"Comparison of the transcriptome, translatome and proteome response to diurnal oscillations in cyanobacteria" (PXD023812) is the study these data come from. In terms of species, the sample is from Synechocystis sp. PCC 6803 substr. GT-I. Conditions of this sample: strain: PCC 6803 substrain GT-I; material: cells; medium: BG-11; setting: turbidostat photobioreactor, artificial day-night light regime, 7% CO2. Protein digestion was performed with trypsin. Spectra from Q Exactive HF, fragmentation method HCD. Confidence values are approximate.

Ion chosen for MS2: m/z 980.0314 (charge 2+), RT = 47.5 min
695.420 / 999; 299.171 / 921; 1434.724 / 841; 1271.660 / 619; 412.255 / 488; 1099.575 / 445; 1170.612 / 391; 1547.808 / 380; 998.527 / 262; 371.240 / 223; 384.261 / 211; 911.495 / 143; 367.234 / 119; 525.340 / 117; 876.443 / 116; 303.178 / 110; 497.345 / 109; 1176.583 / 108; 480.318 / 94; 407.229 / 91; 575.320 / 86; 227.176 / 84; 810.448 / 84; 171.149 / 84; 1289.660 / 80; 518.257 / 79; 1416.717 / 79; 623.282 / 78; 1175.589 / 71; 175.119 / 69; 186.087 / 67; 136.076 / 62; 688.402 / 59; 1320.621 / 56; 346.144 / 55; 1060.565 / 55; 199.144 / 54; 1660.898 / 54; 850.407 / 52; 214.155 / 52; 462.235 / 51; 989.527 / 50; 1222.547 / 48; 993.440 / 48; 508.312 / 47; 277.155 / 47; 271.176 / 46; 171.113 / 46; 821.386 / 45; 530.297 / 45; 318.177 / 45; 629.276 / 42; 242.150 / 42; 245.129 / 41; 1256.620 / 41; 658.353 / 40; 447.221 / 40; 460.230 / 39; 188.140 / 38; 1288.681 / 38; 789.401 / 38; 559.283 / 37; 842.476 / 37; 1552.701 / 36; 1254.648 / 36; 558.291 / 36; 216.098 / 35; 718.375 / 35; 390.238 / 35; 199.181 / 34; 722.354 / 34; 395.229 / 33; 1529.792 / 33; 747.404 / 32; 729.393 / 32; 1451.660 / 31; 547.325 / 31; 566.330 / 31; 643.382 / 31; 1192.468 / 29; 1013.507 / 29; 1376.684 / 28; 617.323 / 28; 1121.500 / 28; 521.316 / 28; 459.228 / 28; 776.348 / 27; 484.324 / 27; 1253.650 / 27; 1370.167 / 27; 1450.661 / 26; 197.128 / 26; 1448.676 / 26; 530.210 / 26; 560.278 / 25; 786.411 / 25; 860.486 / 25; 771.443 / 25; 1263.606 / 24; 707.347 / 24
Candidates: {"LGQIIYTATSTDPNLPVR": 0.99}
Mods: none
Formula: C87H143N23O28
Calculated monoisotopic mass: 1958.0473 Da
Error: +0.5 ppm
Share of listed intensity explained: 72%
Backbone bonds with an ion: 14 of 17
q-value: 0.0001
Fragment ions: 136.076: immonium Y, 171.113: b2, 175.119: y1, 186.087: internal GQ, 197.128: internal PV, 199.181: internal II-CO, 214.155: internal QI-CO, 227.176: internal II, 242.150: internal QI, 271.176: a3, 277.155: internal IY, 299.171: b3, 371.240: y3, 384.261: a4, 390.238: internal IIY, 395.229: b4-NH3, 412.255: b4, 484.324: y4, 497.345: a5, 508.312: b5-NH3, 525.340: b5, 688.402: b6, 695.420: y6, 771.443: b7-H2O, 810.448: y7, 842.476: b8-H2O, 860.486: b8, 911.495: y8, 998.527: y9, 1099.575: y10, 1170.612: y11, 1253.650: y12-H2O, 1254.648: y12-H2O isotope, 1271.660: y12, 1416.717: y13-H2O, 1434.724: y13, 1529.792: y14-H2O, 1547.808: y14, 1660.898: y15
Probably mixed in: VVSQADARGEYLSGSQLDALSATVAEGNK, charge 3, m/z 979.49; its peaks: 199.144: b2, 318.177: y3, 447.221: y4, 518.257: y5, 617.323: y6, 718.375: y7, 876.443: y9, 989.527: y10, 1013.507: b10, 1060.565: y11, 1175.589: y12, 1288.681: y13, 1376.684: b13